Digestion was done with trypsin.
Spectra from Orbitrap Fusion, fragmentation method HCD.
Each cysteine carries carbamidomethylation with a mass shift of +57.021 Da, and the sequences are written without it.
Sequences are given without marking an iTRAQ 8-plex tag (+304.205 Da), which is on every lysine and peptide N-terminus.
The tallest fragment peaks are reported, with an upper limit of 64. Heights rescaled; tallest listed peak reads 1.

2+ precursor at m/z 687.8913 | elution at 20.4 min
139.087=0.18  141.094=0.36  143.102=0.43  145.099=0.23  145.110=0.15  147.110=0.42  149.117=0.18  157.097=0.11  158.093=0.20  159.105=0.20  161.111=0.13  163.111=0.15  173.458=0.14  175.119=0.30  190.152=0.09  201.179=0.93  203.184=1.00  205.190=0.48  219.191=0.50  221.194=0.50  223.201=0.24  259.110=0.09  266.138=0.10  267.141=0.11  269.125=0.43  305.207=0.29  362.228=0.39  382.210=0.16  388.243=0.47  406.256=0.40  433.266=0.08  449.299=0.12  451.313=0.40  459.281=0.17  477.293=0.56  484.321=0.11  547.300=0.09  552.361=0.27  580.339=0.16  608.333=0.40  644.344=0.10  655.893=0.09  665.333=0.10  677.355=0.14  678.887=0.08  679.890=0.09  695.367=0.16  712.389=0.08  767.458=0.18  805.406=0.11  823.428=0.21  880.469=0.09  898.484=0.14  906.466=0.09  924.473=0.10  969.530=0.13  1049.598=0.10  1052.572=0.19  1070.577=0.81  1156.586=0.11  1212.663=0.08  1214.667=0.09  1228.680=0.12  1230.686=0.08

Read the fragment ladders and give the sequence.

Precursor m/z = 687.8913, charge = 2+, neutral mass = 1373.768 Da.

y ladder from the C-terminus, baseline water + proton = 19.018:
y1 451.313: +432.295 = K(+304.21)
y2 552.361: +101.048 = T
y4 767.458: +215.097 = a gap that may be N + T, or Q + S (this step gives no order)
y5 898.484: +131.026 = M
y6 969.530: +71.046 = A
Gap between the last y ion and the whole peptide (MH+): 405.25 = T with the terminal +304.21

b ions read from the N-terminal end; the starting point is a proton (1.007):
b1 406.256: +405.249 = T with the terminal +304.21
b2 477.293: +71.037 = A
b3 608.333: +131.040 = M
b4 695.367: +87.034 = S
b5 823.428: +128.061 = Q
b6 924.473: +101.045 = T
From the last b ion up to MH+ less water: 432.29 = K(+304.21)

It matches TAMSQTK, which is 1373.780 Da by calculation.

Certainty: very high, 99%
Peak assignments: 305.207 = whole tag; 406.256 = b1; 449.299 = a2; 451.313 = y1; 459.281 = b2-H2O; 477.293 = b2; 552.361 = y2; 580.339 = a3; 608.333 = b3; 677.355 = b4-H2O; 678.887 = parent-H2O^2; 695.367 = b4; 767.458 = y4; 805.406 = b5-H2O; 823.428 = b5; 880.469 = y5-H2O; 898.484 = y5; 906.466 = b6-H2O; 924.473 = b6; 969.530 = y6